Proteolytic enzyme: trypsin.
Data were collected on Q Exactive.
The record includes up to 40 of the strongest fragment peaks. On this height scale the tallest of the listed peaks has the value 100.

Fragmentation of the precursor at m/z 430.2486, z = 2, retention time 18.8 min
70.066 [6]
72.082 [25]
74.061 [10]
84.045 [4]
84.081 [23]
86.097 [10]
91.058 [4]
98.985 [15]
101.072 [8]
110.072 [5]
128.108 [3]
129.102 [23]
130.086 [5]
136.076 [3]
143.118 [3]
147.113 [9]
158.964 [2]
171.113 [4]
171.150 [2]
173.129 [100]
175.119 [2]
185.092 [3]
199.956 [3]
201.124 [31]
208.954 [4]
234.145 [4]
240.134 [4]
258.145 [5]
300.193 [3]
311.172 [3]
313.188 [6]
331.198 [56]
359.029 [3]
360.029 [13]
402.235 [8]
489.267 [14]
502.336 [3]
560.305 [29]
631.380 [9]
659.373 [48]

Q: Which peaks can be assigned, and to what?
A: 70.066 = Imm-P, 72.082 = Imm-V, 74.061 = a(1), 84.081 = Imm-K-NH3, 129.102 = y(1)-H2O, 130.086 = y(1)-NH3, 143.118 = VA-CO internal, 147.113 = y(1), 171.113 = VA internal, 173.129 = a(2), 185.092 = PS internal, 201.124 = b(2), 234.145 = y(2), 240.134 = VAS-H2O internal, 258.145 = VAS internal, 300.193 = b(3), 313.188 = y(3)-H2O, 331.198 = y(3), 402.235 = y(4), 489.267 = y(5), 560.305 = y(6), 659.373 = y(7)

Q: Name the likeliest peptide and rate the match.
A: TVVASAPSK
Conf.: 99%
Lower-ranked matches: nothing close

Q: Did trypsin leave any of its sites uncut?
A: There are none.